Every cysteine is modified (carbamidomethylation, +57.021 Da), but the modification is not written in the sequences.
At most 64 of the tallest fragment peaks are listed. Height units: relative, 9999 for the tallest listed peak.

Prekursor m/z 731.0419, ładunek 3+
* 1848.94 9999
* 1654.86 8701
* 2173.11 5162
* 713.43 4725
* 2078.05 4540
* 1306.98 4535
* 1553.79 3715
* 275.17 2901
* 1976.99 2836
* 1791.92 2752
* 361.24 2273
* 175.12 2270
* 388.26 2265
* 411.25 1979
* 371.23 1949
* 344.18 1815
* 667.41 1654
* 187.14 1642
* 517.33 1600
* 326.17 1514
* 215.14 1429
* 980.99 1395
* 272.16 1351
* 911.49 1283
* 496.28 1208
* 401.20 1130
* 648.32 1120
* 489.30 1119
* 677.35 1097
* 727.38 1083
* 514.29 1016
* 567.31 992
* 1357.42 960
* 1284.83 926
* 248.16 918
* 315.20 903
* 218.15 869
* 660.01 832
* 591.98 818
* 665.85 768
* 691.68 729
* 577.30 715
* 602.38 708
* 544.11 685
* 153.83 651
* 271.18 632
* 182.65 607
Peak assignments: y1 +R at 175.12, y3 +VH at 411.25, y9²⁺ at 577.30, y11²⁺ +AE at 677.35, y13 +TV at 1553.79, y14 +T at 1654.86, y15 +H at 1791.92, y16 +G at 1848.94, y17 +Q at 1976.99, y18 +T at 2078.05, b2 +LT at 215.14, b3-NH3 at 326.17, a2 at 187.14, a3 at 315.20, int TVA at 272.16, int ELT at 344.18, int TVAE at 401.20
Leading candidate: LTQGHTTVAELTQREDVHR
ID confidence: 99%
Calculated monoisotopic mass: 2190.1141 Da
Mass error: -4.7 ppm
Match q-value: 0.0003
Measured neutral mass: 2190.104 Da
Residues the ladder does not order: T7-V8, A9-E10, L11-D16, V17-H18

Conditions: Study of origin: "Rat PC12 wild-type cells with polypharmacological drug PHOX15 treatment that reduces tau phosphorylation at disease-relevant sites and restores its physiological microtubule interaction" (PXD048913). Taxonomy: Rattus norvegicus. Proteins were subjected to digestion with trypsin. For these measurements the instrument was Q Exactive.